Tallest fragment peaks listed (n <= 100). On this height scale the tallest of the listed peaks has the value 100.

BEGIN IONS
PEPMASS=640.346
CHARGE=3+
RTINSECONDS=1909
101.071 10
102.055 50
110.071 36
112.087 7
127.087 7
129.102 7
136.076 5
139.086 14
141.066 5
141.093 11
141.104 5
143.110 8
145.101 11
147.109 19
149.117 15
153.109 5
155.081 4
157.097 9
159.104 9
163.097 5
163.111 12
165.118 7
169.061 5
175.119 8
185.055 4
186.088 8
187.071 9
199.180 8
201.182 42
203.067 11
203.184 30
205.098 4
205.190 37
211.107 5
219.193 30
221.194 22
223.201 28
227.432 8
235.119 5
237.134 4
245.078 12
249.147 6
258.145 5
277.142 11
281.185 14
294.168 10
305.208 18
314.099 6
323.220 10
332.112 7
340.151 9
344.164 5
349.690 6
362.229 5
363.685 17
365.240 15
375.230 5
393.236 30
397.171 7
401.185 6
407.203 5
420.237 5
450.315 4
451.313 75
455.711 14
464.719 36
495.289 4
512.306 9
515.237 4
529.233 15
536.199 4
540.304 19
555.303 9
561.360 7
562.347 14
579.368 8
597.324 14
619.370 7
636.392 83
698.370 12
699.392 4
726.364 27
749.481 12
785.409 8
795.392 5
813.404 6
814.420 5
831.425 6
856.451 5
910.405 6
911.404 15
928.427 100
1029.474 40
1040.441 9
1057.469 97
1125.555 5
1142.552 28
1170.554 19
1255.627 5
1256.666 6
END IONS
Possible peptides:
1. RHVFGESDELIGQK[+304.2054] | almost certain
PTMs: an iTRAQ 8-plex tag on K14 | Theoretical neutral mass: 1918.0215 Da | Explained intensity: 63% | Bond coverage: 12 of 13 | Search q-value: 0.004 | Observed mass: 1918.016 Da | Order not fixed by the main ion series: R1-H2
Labelled peaks: 451.31 (y1 +K[+304.2054]); 579.37 (y2 +Q); 636.39 (y3 +G); 749.48 (y4 +I); 294.17 (b2 +RH); 393.24 (b3 +V); 540.30 (b4 +F); 597.32 (b5 +G); 726.36 (b6 +E); 363.69 (b6++); 813.40 (b7 +S); 407.20 (b7++); 928.43 (b8 +D); 464.72 (b8++); 1057.47 (b9 +E); 529.23 (b9++); 1170.55 (b10 +L); 562.35 (y2-NH3); 619.37 (y3-NH3); 277.14 (b2-NH3); 375.23 (b3-H2O); 795.39 (b7-H2O); 910.41 (b8-H2O); 911.40 (b8-NH3); 455.71 (b8-H2O++); 1040.44 (b9-NH3); 365.24 (a3); 512.31 (a4); 698.37 (a6); 785.41 (a7); 1029.47 (a9); 1142.55 (a10); 169.06 (internal GE-H2O); 185.06 (internal SD-H2O); 186.09 (internal GQ); 187.07 (internal GE); 203.07 (internal SD); 205.10 (internal FG); 237.13 (internal HV); 245.08 (internal DE); 101.07 (Q immonium); 102.06 (E immonium); 110.07 (H immonium); 112.09 (R-NH3 immonium)

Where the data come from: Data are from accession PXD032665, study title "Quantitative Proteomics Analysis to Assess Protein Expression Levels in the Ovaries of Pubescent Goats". The biological material was derived from Capra hircus. Recorded for this sample: strain: Anhui white goat; material: ovary; itraq mix: prepubertal and pubertal ovaries. Digestion enzyme: trypsin. Instrument: Q Exactive HF.